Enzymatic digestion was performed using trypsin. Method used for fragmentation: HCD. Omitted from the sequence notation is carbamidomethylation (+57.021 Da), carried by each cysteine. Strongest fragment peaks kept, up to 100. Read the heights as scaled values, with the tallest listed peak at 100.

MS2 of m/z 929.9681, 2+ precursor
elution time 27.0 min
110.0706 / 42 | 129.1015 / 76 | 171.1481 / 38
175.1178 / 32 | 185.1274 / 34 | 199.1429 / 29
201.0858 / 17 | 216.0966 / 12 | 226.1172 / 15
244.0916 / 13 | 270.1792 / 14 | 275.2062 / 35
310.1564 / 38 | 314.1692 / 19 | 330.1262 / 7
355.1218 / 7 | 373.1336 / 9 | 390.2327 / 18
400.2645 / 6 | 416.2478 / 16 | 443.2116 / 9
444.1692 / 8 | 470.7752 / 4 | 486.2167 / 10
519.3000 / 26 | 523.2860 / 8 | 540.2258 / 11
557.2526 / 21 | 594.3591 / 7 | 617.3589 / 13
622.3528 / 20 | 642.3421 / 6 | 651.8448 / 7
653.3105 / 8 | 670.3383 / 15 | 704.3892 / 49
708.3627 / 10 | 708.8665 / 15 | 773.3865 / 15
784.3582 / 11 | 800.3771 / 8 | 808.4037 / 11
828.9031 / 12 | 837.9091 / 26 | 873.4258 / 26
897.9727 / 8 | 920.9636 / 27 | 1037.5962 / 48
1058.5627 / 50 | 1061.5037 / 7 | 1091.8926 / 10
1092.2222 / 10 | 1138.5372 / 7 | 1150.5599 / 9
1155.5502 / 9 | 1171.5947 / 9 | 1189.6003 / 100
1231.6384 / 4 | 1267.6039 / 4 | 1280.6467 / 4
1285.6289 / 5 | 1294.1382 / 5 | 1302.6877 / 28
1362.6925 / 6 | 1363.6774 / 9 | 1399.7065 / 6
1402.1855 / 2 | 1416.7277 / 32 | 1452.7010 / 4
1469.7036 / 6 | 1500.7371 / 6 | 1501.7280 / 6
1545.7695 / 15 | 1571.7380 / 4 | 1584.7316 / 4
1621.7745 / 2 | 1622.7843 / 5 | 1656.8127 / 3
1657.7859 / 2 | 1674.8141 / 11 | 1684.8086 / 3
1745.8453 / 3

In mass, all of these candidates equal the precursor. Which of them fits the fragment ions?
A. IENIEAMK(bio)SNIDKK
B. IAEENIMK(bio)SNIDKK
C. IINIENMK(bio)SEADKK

Candidate B, IAEENIMK(bio)SNIDKK. Matching the b and y ions to the spectrum gives 12 for A, 24 for B and 6 for C.

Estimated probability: 90%
Annotation: 275.2062: y2; 390.2327: y3; 617.3589: y5; 704.3892: y6; 1058.5627: y7; 1189.6003: y8; 1302.6877: y9; 651.8448: y9++; 1416.7277: y10; 708.8665: y10++; 1545.7695: y11; 773.3865: y11++; 1674.8141: y12; 837.9091: y12++; 1745.8453: y13; 873.4258: y13++; 185.1274: b2; 314.1692: b3; 443.2116: b4; 557.2526: b5; 670.3383: b6; 1155.5502: b8; 1469.7036: b11; 1584.7316: b12; 129.1015: y1-H2O; 1171.5947: y8-H2O; 1399.7065: y10-NH3; 1656.8127: y12-H2O; 1657.7859: y12-NH3; 828.9031: y12-H2O++; 540.2258: b5-NH3; 653.3105: b6-NH3; 784.3582: b7-NH3; 642.3421: a6; 920.9636: precursor-H2O++; 201.0858: int AE; 216.0966: int EN-CO; 244.0916: int EN; 330.1262: int AEE; 355.1218: int EEN-H2O; 373.1336: int EEN; 444.1692: int AEEN; 486.2167: int MK(bio)